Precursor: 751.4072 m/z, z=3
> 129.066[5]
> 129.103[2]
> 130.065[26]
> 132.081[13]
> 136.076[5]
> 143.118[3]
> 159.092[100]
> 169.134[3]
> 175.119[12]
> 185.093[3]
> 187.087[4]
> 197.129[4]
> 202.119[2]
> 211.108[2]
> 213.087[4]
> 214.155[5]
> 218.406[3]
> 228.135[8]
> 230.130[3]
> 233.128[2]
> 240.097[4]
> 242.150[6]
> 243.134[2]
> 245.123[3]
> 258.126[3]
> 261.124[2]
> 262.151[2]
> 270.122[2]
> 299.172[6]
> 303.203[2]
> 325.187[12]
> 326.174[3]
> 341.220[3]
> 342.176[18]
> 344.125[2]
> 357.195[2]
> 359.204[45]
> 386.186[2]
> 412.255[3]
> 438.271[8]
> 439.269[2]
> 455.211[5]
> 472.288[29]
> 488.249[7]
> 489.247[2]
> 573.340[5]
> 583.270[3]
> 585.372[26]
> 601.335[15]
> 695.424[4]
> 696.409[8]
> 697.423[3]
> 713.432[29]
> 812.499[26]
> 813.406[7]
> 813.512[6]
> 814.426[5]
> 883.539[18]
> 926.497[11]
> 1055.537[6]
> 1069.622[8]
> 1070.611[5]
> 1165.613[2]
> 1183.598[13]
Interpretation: YPVQLPDIEQWAVQLLPSR
Conf.: confident
Mods: none | Molecular formula: C105H162N26O29 | Calculated mass: 2251.2001 Da | Precursor error: -0.1 ppm | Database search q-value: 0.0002 | Observed mass: 2251.200 Da | Order not fixed by the main ion series: Y1-P2, V3-Q4, P6-D7
What each peak is: 136.076 is immonium Y, 159.092 is immonium W, 169.134 is int(PV-CO), 175.119 is y1+, 185.093 is int(PS), 197.129 is int(PV), 213.087 is int(PD), 214.155 is int(QL-CO), 228.135 is y4-NH3++, 230.130 is int(WA-CO), 233.128 is a2+, 242.150 is int(QL), 243.134 is int(IE), 245.123 is y2-NH3+, 258.126 is int(WA), 261.124 is b2+, 262.151 is y2+, 299.172 is int(AVQ), 325.187 is int(PVQ), 326.174 is int(LPD), 341.220 is int(VQL), 357.195 is int(WAV), 359.204 is y3+, 412.255 is int(AVQL), 438.271 is int(PVQL), 455.211 is int(PDIE), 472.288 is y4+, 488.249 is b4+, 573.340 is a5+, 583.270 is int(PDIEQ), 585.372 is y5+, 601.335 is b5+, 695.424 is y6-H2O+, 696.409 is y6-NH3+, 713.432 is y6+, 812.499 is y7+, 813.406 is b7+, 883.539 is y8+, 926.497 is b8+, 1055.537 is b9+, 1069.622 is y9+, 1183.598 is b10+

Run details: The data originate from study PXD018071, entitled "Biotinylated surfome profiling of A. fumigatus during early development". The specimen is from Aspergillus fumigatus CEA10. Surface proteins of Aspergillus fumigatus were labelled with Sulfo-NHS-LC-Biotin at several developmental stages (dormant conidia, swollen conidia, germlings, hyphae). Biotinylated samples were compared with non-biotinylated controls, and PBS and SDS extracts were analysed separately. Surface biotinylation, bead disruption, PBS then SDS extraction, streptavidin enrichment, trypsin/Lys-C digestion, nanoLC Q Exactive HF data-dependent MS2 (Top15), two analytical replicates. Sample details: strain: CEA10; extract: SDS buffer extract. Protease used: trypsin. For these measurements the instrument was Q Exactive HF.